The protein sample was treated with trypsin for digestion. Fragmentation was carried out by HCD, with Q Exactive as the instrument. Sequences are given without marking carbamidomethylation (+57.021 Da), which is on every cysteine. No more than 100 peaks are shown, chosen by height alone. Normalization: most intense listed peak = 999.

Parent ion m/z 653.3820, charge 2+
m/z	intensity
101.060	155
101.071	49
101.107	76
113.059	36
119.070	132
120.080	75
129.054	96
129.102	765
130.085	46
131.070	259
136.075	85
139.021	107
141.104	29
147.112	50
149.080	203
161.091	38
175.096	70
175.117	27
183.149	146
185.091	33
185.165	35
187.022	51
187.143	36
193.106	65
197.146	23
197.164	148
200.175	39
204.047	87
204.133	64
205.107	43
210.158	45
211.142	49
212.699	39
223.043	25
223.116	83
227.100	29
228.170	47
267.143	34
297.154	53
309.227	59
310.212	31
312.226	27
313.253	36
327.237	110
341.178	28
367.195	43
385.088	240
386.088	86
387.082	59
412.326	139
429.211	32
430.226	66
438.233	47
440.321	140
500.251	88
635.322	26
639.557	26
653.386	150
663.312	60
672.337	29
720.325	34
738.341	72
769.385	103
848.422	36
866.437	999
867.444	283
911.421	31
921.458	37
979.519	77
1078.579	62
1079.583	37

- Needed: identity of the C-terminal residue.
  K (lysine).

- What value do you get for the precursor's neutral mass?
  1304.749 Da [(m/z − 1.00728) × 2].

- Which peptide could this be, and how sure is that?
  {"KVVIPPSFAYGK": "very high, 99%"}

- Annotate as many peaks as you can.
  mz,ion
147.11,y1
204.13,y2
367.20,y3
438.23,y4
672.34,y6
769.39,y7
866.44,y8
979.52,y9
1078.58,y10
228.17,b2
327.24,b3
440.32,b4
129.10,y1-H2O
130.09,y1-NH3
848.42,y8-H2O
210.16,b2-H2O
211.14,b2-NH3
309.23,b3-H2O
310.21,b3-NH3
101.11,a1
200.18,a2
412.33,a4
312.23,VVI internal
429.21,PPSF internal
500.25,PPSFA internal
663.31,PPSFAY internal
120.08,imm F
136.08,imm Y
867.44,y8 iso1
1079.58,y10 iso1

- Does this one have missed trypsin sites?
  1 skipped, after K1.

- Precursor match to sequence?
  The computed m/z is 653.3819; the error is therefore +0.1 ppm.

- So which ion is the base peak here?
  m/z 866.437 is labelled y8, which refers to the last 8 residues (PPSFAYGK), charge 1+.

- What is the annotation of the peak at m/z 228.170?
  The m/z 228.170 peak is b2, meaning the first 2 residues (KV), charge 1+.